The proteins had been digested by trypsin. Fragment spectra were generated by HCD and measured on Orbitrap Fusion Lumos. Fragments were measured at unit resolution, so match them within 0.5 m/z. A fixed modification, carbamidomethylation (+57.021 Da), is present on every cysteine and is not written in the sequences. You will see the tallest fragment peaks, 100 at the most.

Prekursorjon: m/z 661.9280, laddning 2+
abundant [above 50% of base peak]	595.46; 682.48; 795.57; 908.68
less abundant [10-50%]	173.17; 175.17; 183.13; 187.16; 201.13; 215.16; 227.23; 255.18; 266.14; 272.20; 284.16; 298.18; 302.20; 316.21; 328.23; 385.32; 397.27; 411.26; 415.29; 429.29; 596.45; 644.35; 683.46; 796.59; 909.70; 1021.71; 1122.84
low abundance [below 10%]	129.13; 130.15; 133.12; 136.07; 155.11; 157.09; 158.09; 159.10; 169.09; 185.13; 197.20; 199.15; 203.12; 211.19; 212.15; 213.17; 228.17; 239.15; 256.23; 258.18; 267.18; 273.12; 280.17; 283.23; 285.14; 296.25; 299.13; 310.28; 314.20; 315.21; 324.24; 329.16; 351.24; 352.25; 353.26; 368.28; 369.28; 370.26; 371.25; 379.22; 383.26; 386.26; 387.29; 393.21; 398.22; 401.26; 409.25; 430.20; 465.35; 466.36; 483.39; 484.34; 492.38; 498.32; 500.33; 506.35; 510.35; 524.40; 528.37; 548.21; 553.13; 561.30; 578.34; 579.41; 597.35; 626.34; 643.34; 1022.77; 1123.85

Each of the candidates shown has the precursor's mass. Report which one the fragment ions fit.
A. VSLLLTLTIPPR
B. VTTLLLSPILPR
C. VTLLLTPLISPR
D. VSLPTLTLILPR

B
Series b and y, matched ions: 4 for A, 15 for B, 6 for C and 6 for D.

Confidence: secure, 99%
Peak assignments: [(173.17, "a2"), (175.17, "y1"), (183.13, "b2-H2O"), (201.13, "b2"), (255.18, "y2-NH3"), (272.20, "y2"), (284.16, "b3-H2O"), (302.20, "b3"), (368.28, "y3-NH3"), (385.32, "y3"), (387.29, "a4"), (397.27, "b4-H2O"), (398.22, "b4-H2O 13C"), (415.29, "b4"), (498.32, "y4"), (500.33, "a5"), (510.35, "b5-H2O"), (528.37, "b5"), (595.46, "y5"), (596.45, "y5 13C"), (682.48, "y6"), (683.46, "y6 13C"), (795.57, "y7"), (796.59, "y7 13C"), (908.68, "y8"), (909.70, "y8 13C"), (1021.71, "y9"), (1022.77, "y9 13C"), (1122.84, "y10"), (1123.85, "y10 13C")]